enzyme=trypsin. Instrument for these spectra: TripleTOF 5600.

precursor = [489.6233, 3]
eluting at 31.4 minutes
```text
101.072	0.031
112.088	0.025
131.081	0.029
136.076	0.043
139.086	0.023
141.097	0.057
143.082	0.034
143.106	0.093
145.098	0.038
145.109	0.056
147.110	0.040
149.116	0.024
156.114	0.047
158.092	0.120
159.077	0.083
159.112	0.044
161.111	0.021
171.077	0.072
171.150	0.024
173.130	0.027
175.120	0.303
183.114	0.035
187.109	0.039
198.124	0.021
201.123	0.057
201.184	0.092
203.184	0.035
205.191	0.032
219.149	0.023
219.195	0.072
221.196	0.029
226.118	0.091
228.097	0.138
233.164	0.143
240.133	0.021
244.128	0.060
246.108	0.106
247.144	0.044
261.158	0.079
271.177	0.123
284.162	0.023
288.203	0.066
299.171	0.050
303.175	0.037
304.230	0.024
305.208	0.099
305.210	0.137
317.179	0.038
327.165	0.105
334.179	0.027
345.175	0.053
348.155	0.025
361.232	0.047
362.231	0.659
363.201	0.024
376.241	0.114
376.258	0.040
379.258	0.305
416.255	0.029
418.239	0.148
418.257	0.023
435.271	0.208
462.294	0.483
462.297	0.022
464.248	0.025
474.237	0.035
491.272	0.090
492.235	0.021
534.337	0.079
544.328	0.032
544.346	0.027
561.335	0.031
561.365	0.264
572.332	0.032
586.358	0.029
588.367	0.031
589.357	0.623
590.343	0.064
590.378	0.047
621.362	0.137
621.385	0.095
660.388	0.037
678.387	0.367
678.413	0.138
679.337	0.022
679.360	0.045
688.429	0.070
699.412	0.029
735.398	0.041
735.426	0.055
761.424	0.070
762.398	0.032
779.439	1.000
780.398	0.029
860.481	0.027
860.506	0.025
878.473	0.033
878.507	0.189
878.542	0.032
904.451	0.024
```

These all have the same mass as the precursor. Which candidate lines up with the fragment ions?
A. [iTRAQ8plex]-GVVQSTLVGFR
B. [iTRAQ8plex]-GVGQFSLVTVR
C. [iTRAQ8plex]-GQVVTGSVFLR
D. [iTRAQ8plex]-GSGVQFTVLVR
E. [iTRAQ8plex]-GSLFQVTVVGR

C, namely [iTRAQ8plex]-GQVVTGSVFLR.

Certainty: almost certain
Assigned peaks:
| m/z | ion |
|---|---|
| 175.12 | y1 |
| 288.20 | y2 |
| 435.27 | y3 |
| 534.34 | y4 |
| 621.36 | y5 |
| 678.39 | y6 |
| 779.44 | y7 |
| 878.51 | y8 |
| 362.23 | b1 |
| 589.36 | b3 |
| 688.43 | b4 |
| 158.09 | y1-NH3 |
| 271.18 | y2-NH3 |
| 418.24 | y3-NH3 |
| 660.39 | y6-H2O |
| 761.42 | y7-H2O |
| 860.51 | y8-H2O |
| 572.33 | b3-NH3 |
| 462.30 | a2 |
| 561.37 | a3 |
| 131.08 | int TG-CO |
| 159.08 | int TG |
| 159.11 | int SV-CO |
| 173.13 | int VT-CO |
| 183.11 | int VT-H2O |
| 187.11 | int SV |
| 201.12 | int VT |
| 219.15 | int VF-CO |
| 226.12 | int GSV-H2O |
| 228.10 | int TGS-H2O |
| 233.16 | int FL-CO |
| 244.13 | int GSV |
| 246.11 | int TGS |
| 247.14 | int VF |
| 261.16 | int FL |
| 345.18 | int VTGS |
| 101.07 | immonium Q |
| 112.09 | immonium R-NH3 |
| 305.21 | cleaved tag |